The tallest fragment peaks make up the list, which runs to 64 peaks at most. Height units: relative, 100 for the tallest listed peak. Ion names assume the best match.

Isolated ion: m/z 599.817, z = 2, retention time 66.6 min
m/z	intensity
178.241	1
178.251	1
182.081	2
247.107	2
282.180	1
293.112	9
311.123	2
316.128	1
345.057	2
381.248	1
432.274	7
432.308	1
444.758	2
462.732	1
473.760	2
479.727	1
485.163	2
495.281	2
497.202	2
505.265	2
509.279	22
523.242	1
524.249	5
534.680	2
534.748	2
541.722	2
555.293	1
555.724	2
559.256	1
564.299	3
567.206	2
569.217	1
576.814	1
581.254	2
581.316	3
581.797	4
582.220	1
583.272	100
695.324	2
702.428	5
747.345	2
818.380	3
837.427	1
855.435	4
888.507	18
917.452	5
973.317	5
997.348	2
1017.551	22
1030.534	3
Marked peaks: y1 at 182.081; b3 at 282.180; y2-H2O at 293.112; y2 at 311.123; b4 at 381.248; b8^2 at 444.758; y3 at 497.202; b9^2 at 509.279; y9-H2O^2 at 555.293; y9^2 at 564.299; b7 at 702.428; y5 at 747.345; y6 at 818.380; b8 at 888.507; y7 at 917.452; b9 at 1017.551; y8 at 1030.534
Assignment: APIVAHLWEY (0.99)
Formula: C59H83N13O14; Calculated monoisotopic mass: 1197.6182 Da; Cleavages seen: 8 of 9; From protein: Carnitine O-palmitoyltransferase 1, liver isoform (CPT1A, P50416); Residues: 478-487; Species: Homo sapiens; Observed mass: 1197.619 Da

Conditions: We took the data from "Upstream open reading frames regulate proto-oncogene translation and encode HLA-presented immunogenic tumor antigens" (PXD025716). This sample is of Homo sapiens origin. Experimental condition: material: CD34-enriched hematopoietic progenitor cells from mobilized blood; clinical group: benign (no hematological malignancy); extract: HLA class I peptides (W6/32 immunoaffinity); method: nano-LC-MS/MS, Orbitrap Fusion Lumos, CID, positive. These peptides were analyzed without prior protease digestion. Fragmentation mode: CID.